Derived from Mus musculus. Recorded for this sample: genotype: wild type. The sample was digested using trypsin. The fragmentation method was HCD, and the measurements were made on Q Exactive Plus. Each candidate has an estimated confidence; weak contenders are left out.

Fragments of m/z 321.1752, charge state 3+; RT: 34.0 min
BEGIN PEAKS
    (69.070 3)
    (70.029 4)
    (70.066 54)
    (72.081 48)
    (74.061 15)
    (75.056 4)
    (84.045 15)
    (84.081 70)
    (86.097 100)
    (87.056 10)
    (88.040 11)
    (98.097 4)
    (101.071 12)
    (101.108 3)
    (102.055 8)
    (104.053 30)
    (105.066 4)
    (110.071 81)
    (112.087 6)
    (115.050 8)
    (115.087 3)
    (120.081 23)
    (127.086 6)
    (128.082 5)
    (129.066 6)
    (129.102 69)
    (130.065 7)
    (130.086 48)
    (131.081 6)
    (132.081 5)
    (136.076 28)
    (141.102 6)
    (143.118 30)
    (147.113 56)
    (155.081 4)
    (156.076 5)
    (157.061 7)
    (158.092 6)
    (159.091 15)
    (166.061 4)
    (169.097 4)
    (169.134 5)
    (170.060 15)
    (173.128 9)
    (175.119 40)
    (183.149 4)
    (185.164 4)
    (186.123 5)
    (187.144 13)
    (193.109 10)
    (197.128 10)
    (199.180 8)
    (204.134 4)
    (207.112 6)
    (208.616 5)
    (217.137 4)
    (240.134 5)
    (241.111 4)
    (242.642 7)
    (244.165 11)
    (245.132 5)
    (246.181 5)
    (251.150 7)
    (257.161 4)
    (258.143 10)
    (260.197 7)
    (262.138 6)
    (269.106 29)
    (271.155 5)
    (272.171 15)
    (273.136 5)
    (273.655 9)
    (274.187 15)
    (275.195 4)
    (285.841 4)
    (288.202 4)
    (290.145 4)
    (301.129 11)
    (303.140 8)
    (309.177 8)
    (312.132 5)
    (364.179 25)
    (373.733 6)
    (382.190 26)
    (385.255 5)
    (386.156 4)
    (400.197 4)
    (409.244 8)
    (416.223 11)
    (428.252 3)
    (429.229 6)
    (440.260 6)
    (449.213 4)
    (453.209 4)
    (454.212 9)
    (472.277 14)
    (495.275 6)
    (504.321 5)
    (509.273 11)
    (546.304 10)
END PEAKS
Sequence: SNTLHYVK (prob. 0.95)
Molecular formula: C43H68N12O13
Share of listed intensity explained: 43%
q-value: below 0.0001
Measured neutral mass: 960.504 Da
Marked peaks: imm. L/I at 86.097 | imm. H at 110.071 | imm. K-NH3 at 84.081 | y1-H2O at 129.102 | y1 at 147.113 | imm. V at 72.081 | y1-NH3 at 130.086 | imm. Y at 136.076 | y1²⁺ at 74.061 | imm. N at 87.056 | y4 at 546.304 | y4²⁺ at 273.655 | y3 at 409.244 | y7-NH3²⁺ at 429.229 | y2 at 246.181 | internal HYV at 400.197 | imm. K at 101.108